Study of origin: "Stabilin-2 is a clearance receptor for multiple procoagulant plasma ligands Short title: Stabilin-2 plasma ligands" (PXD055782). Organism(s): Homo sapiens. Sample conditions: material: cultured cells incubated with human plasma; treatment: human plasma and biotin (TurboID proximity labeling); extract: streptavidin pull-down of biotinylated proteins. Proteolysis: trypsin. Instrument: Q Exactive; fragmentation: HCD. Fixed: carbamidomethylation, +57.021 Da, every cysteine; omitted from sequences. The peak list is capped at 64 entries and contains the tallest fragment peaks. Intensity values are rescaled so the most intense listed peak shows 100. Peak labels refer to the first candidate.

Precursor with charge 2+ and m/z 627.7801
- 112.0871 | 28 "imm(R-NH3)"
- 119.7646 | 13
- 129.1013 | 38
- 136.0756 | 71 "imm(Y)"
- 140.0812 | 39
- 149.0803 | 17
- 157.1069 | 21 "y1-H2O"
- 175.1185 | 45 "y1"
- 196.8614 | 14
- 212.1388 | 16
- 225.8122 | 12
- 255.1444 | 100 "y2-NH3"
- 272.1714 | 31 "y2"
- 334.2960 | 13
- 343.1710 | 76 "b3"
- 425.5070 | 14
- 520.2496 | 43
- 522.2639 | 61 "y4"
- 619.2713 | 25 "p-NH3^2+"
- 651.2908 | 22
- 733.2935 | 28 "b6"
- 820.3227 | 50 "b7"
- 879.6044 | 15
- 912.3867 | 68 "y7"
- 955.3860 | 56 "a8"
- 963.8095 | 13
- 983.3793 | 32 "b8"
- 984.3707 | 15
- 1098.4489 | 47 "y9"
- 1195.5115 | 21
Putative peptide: RADCTESYPR
Confidence: 99%
Not ruled out: n/a
Precursor error: -0.2 ppm; Share of listed intensity explained: 71%; Bonds covered: 6 of 9; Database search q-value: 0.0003; Precursor neutral mass: 1253.546 Da; Residues the ladder does not order: A2-D3, C4-E6